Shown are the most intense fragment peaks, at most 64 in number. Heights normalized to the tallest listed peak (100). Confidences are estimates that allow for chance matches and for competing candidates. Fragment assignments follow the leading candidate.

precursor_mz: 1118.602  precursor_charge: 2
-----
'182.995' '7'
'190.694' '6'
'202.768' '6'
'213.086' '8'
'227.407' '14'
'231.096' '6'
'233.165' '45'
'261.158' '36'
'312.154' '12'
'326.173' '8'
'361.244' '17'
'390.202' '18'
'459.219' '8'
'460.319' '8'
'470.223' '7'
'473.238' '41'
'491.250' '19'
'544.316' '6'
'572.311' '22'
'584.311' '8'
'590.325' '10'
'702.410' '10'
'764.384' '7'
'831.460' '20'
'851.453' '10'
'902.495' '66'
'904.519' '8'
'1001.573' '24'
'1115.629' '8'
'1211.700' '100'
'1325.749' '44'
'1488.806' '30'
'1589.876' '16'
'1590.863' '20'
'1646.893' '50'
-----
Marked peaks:
* 213.086 = int(ET-18)
* 231.096 = int(ET)
* 233.165 = a2
* 261.158 = b2
* 361.244 = y3
* 390.202 = b3
* 460.319 = y4
* 473.238 = b4-18
* 491.250 = b4
* 572.311 = b5-18
* 590.325 = b5
* 702.410 = y6
* 831.460 = y7
* 902.495 = y8
* 1001.573 = y9
* 1211.700 = y11
* 1325.749 = y12
* 1488.806 = y13
* 1589.876 = y14
* 1646.893 = y15
Interpretation: FIETVGTYNPLVAENQVTLK
Confidence: 99%
PTMs: none
Chemical formula: C102H162N24O32
Monoisotopic mass: 2235.1787 Da
Explained intensity: 81%
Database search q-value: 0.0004
From protein: Small ribosomal subunit protein bS16 (rpsP, Q04LD0)
Residues: 33-52
Organism: Streptococcus pneumoniae
Observed mass: 2235.189 Da
Order taken from the database: F1-I2, P10-L11, N15-Q16, T18-K20

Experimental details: Species of origin: Streptococcus pneumoniae D39. Experimental condition: strain: D39; material: cell lysate; medium: C+Y medium; time: exponential phase (OD600 0.2); extract: GFP-Trap pull-down. The enzyme used for digestion was trypsin. Spectra were acquired on Orbitrap Exploris 480.